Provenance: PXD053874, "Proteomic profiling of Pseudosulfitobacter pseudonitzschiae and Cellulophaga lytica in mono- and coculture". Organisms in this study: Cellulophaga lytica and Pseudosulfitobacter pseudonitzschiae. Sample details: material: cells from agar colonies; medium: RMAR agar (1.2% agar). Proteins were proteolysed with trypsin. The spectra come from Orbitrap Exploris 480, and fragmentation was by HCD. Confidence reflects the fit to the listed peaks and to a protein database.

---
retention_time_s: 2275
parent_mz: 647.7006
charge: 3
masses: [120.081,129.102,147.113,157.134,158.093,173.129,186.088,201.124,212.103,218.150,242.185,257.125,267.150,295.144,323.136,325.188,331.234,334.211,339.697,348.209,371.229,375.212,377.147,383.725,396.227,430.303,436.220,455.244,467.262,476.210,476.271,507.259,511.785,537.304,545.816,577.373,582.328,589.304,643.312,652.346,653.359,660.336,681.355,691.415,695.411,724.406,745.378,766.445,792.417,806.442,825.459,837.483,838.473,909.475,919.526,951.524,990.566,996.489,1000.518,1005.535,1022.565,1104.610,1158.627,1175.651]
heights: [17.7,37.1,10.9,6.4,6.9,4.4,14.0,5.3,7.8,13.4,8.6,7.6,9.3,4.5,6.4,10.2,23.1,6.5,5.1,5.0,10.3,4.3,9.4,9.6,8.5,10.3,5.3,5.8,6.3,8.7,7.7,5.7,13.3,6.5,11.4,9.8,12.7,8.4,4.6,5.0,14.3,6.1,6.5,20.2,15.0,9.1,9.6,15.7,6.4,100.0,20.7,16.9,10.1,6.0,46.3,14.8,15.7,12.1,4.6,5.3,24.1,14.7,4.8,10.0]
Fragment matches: {"120.081": "imm F", "129.102": "y1-H2O", "147.113": "y1", "158.093": "internal-AN-CO", "186.088": "internal-AN", "201.124": "y2-NH3", "212.103": "internal-PN", "218.150": "y2", "242.185": "b2", "257.125": "internal-AAN", "325.188": "internal-PNL", "331.234": "y3", "339.697": "b6-NH3^2+", "348.209": "b6^2+", "371.229": "b3", "375.212": "b7-NH3^2+", "377.147": "internal-DNF", "383.725": "b7^2+", "396.227": "internal-PNLA", "430.303": "y4", "467.262": "b9-H2O^2+", "476.271": "b9^2+", "511.785": "b10^2+", "577.373": "y5", "582.328": "b5", "691.415": "y6", "695.411": "b6", "766.445": "b7", "806.442": "y7", "837.483": "b8", "919.526": "y8", "951.524": "b9", "990.566": "y9", "1005.535": "b10-NH3", "1022.565": "b10", "1104.610": "y10", "1158.627": "y11-NH3", "1175.651": "y11"}
Peptide matches:
1. IKEPNLAANAIDNFVLAK (prob. 0.99)
PTMs: none; Elemental formula: C88H145N23O26; Monoisotopic mass: 1940.0731 Da; Precursor mass error: +3.5 ppm; Bond coverage: 15 of 17; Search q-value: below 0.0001; Source protein: Cytochrome c domain-containing protein (Celly_0453, F0R9G6); Residues: 157-174